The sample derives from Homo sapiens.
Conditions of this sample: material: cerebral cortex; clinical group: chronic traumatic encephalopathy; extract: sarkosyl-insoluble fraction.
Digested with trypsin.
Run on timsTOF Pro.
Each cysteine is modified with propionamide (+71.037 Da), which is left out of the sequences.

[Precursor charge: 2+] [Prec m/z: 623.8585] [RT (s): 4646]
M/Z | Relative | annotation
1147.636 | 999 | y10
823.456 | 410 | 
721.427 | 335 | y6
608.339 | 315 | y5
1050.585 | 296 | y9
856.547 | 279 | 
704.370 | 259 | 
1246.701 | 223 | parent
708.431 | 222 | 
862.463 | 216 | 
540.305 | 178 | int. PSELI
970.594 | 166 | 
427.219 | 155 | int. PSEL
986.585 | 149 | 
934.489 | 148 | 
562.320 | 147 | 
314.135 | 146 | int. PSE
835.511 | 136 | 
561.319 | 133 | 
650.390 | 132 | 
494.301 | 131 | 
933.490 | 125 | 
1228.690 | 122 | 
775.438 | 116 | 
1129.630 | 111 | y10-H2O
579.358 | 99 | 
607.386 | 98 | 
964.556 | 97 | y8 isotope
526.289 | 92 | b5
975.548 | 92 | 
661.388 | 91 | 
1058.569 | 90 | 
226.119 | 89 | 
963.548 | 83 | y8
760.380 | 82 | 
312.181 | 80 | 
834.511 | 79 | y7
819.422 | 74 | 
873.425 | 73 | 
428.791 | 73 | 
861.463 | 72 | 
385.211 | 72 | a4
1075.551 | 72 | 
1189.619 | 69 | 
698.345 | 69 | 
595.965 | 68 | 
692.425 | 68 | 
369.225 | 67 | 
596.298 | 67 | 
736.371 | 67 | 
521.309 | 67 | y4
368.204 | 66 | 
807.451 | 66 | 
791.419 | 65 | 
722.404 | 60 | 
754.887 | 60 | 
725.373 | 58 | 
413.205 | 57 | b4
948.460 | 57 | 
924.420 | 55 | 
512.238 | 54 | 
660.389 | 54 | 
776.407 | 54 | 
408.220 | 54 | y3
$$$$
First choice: VPSELISLFNK [99%]
Modifications: none | Chemical formula: C58H95N13O17 | Calculated mass: 1245.6969 Da | Bond coverage: 8 of 10 | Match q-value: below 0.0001 | Taxon: Homo sapiens